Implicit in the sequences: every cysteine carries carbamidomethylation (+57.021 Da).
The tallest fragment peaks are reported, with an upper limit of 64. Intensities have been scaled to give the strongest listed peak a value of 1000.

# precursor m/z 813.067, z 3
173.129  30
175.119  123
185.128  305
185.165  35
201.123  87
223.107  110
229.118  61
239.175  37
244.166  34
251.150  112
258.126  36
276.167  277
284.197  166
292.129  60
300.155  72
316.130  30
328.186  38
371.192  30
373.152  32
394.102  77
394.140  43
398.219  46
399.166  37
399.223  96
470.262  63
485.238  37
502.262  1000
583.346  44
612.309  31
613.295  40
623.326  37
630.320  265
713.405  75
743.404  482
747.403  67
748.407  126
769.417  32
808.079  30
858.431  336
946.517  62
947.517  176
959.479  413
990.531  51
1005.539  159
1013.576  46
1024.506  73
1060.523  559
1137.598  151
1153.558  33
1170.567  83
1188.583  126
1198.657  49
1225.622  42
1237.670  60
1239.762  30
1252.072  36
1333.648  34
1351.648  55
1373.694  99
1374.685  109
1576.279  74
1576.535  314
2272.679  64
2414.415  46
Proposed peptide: LAVLDAWETSYQTTDLQPETR (confidence 99%)
Modifications: none | Chemical formula: C107H165N27O38 | Calculated mass: 2436.1809 Da | Bonds covered: 14 of 20 | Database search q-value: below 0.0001 | Protein match: Titin (A0A5K4F423) | Location: 6443-6463 | Order not fixed by the main ion series: L1-A2, L4-A6, E8-S10, P18-E19
Marked peaks: {"y1": 175.119, "b2": 185.128, "internal LD-CO": 201.123, "internal LD": 229.118, "internal AW": 258.126, "y2": 276.167, "b3": 284.197, "internal YQ": 292.129, "internal LDA": 300.155, "internal WE": 316.130, "internal VLD": 328.186, "internal DAW": 373.152, "internal AVLD": 399.223, "y4-NH3": 485.238, "y4": 502.262, "b6": 583.346, "y5-H2O": 612.309, "y5-NH3": 613.295, "y5": 630.320, "y6": 743.404, "b7": 769.417, "y7": 858.431, "y8": 959.479, "y9": 1060.523, "y20-H2O(2+)": 1153.558, "y10-H2O": 1170.567, "y10": 1188.583, "y11-H2O": 1333.648, "y11": 1351.648}

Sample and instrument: Origin (species): Schistosoma mansoni. Sample details: material: esophageal fragment; time: adult, 45 days after mouse infection. The proteins were cleaved with trypsin.